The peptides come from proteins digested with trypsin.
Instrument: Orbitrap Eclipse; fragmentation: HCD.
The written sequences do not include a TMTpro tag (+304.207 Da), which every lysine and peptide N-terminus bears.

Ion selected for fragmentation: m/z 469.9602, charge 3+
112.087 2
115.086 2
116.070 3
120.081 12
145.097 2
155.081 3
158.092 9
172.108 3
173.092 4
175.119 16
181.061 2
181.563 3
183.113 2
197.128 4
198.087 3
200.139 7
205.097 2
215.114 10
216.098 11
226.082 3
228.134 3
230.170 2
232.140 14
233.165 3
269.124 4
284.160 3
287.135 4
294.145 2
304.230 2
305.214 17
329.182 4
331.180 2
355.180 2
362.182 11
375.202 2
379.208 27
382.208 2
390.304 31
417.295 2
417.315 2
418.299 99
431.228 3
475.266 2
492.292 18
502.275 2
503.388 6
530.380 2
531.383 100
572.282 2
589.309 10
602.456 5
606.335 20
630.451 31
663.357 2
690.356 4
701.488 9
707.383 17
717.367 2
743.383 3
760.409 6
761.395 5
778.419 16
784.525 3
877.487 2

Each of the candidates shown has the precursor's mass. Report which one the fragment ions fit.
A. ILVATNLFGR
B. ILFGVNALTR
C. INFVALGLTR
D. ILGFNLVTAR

Answer A: ILVATNLFGR.

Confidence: 99%
Fragment ions:
- 175.119: y(1)
- 232.140: y(2)
- 379.208: y(3)
- 492.292: y(4)
- 606.335: y(5)
- 707.383: y(6)
- 778.419: y(7)
- 877.487: y(8)
- 418.299: b(1)
- 531.383: b(2)
- 630.451: b(3)
- 701.488: b(4)
- 158.092: y(1)-NH3
- 215.114: y(2)-NH3
- 362.182: y(3)-NH3
- 475.266: y(4)-NH3
- 589.309: y(5)-NH3
- 690.356: y(6)-NH3
- 760.409: y(7)-H2O
- 761.395: y(7)-NH3
- 784.525: b(5)-H2O
- 390.304: a(1)
- 503.388: a(2)
- 602.456: a(3)
- 145.097: int(AT-CO)
- 155.081: int(AT-H2O)
- 173.092: int(AT)
- 198.087: int(TN-H2O)
- 200.139: int(NL-CO)
- 205.097: int(FG)
- 216.098: int(TN)
- 228.134: int(NL)
- 269.124: int(ATN-H2O)
- 287.135: int(ATN)
- 329.182: int(TNL)
- 375.202: int(NLF)
- 112.087: immonium R-NH3
- 120.081: immonium F
- 305.214: tag ion